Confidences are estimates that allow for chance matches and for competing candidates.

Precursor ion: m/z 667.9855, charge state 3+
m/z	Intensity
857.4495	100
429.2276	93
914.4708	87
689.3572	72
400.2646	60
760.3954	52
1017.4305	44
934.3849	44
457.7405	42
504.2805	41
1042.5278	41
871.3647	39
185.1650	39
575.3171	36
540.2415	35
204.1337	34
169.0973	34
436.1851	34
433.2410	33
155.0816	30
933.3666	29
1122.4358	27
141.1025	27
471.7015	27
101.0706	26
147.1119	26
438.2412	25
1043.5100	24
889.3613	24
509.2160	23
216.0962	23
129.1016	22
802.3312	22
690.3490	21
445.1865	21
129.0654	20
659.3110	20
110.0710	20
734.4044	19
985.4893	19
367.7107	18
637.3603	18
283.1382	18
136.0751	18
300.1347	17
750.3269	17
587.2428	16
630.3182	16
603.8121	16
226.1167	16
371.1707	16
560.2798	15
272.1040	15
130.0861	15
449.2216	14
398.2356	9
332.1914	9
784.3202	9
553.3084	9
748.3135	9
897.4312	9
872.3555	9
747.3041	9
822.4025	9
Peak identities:
147.1119,y1 +K
204.1337,y2 +G
332.1914,y3 +Q
433.2410,y4 +T
504.2805,y5 +A
575.3171,y6 +A
689.3572,y7 +N
760.3954,y8 +A
857.4495,y9 +P
429.2276,y9^2
914.4708,y10 +G
457.7405,y10^2
985.4893,y11 +A
1042.5278,y12 +G
169.0973,b2 +AP
272.1040,b3 +C
371.1707,b4 +V
587.2428,b6 +SE
802.3312,b8 +SQ
889.3613,b9 +S
1017.4305,b11 +AG
129.1016,y1-18
130.0861,y1-17
897.4312,y10-17
449.2216,y10-17^2
784.3202,b8-18
871.3647,b9-18
872.3555,b9-17
141.1025,a2
129.0654,int(AG)
155.0816,int(GP)
216.0962,int(SQ)
226.1167,int(AGP)
283.1382,int(PAN)
101.0706,imm Q
Best match: APCVSESQSAGAGPANAATQGK - 0.98
Mods: none; Elemental formula: C80H132N26O32S; Calculated mass: 2000.9222 Da; Precursor error: +6.2 ppm; Cleavages seen: 18 of 21; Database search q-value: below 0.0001; From protein: PALM2-AKAP2 fusion protein (Pakap, O54931); Species: Mus musculus; Measured neutral mass: 2000.935 Da; Order not fixed by the main ion series: A1-P2, S5-E6, S7-Q8

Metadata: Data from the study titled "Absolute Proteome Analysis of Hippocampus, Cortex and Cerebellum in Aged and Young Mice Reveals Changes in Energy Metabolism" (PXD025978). Sample organism: Mus musculus. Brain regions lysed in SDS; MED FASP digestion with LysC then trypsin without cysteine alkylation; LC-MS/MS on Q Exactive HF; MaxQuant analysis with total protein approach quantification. Sample conditions: strain: C57BL/10J; extract: SDS lysate, MED FASP LysC and trypsin digest. The protein sample was treated with trypsin for digestion. MS instrument: Q Exactive HF | fragmentation: HCD.